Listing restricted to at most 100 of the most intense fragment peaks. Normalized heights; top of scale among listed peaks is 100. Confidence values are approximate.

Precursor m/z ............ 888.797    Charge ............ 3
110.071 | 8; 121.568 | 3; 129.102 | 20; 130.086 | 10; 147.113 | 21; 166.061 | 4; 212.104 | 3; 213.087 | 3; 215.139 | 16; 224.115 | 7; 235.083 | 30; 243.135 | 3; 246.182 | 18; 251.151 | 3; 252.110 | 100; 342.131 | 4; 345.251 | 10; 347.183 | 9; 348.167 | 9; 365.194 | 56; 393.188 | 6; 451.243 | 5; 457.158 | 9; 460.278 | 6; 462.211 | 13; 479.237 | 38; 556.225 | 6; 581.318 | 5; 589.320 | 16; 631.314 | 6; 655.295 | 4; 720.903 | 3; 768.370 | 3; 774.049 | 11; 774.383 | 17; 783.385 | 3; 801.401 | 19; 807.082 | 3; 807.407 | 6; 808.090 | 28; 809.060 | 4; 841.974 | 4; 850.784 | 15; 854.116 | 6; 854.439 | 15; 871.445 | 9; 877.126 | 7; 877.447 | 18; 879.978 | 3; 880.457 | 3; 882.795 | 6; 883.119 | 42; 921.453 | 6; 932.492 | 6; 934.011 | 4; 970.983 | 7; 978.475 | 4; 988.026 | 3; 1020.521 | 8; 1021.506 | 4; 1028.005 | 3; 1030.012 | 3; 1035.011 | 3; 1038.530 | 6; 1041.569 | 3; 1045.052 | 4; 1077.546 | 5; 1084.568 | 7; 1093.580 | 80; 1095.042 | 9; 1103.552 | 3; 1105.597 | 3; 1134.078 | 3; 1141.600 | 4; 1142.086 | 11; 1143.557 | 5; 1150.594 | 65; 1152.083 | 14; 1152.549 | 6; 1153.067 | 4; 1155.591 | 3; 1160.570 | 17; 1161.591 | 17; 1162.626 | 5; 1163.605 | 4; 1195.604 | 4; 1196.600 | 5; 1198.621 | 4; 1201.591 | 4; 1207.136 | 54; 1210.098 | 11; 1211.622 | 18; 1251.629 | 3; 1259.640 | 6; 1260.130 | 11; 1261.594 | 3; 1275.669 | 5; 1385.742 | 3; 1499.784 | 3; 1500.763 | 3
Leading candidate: NHLNPNYELEKLREIPDEDVVK (confidence 99%)
Modified residues: none
Molecular formula: C117H186N32O39
Share of listed intensity explained: 71%
Source protein: Methyl-coenzyme M reductase subunit gamma (mcrG, Q6LWZ6)
Position in protein: 20-41
Protein's organism: Methanococcus maripaludis
Neutral mass: 2663.369 Da
Fragment annotation: b2 at 252.110 | y18^2+ at 1093.580 | y19^2+ at 1150.594 | b3 at 365.194 | y20^2+ at 1207.136 | precursor-NH3^3+ at 883.119 | b4 at 479.237 | b2-NH3 at 235.083 | y1 at 147.113 | y1-H2O at 129.102 | y7 at 801.401 | y2 at 246.182 | b19^2+ at 1160.570 | internal EL-CO at 215.139 | y5 at 589.320 | y21^3+ at 850.784 | b4-NH3 at 462.211 | b20^2+ at 1210.098 | y19-NH3^2+ at 1142.086 | y3 at 345.251 | y1-NH3 at 130.086 | b3-NH3 at 348.167 | internal PDED at 457.158 | b3-H2O at 347.183 | imm(H) at 110.071 | a2 at 224.115 | y18-H2O^2+ at 1084.568 | precursor-H2O^3+ at 882.795 | y4 at 460.278 | b17^2+ at 1038.530 | b21^2+ at 1259.640 | internal PDEDV at 556.225 | b15^2+ at 932.492 | y21^2+ at 1275.669 | a4 at 451.243 | b20-NH3^2+ at 1201.591 | y20-NH3^2+ at 1198.621 | y17^2+ at 1045.052 | internal PDEDVV at 655.295 | y19-H2O^2+ at 1141.600 | y14^2+ at 841.974 | internal PDE at 342.131 | y12^2+ at 720.903 | internal HL at 251.151 | internal NP at 212.104 | y7-H2O at 783.385 | b17-NH3^2+ at 1030.012 | y16^2+ at 988.026 | internal EL at 243.135 | internal PD at 213.087

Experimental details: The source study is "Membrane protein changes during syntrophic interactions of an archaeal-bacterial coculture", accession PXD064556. Organisms in this study: Nitratidesulfovibrio vulgaris str. Hildenborough and Methanococcus maripaludis S2. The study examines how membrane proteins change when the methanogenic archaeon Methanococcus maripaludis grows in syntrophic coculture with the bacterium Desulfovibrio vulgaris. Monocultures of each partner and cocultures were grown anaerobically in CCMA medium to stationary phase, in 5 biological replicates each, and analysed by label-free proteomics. Conditions of this sample: treatment: monoculture; material: whole cells; medium: CCMA medium, anaerobic, 37 °C; time: stationary phase. Digestion of the proteins employed trypsin. Spectra were acquired by HCD fragmentation; the instrument was Orbitrap Exploris 480.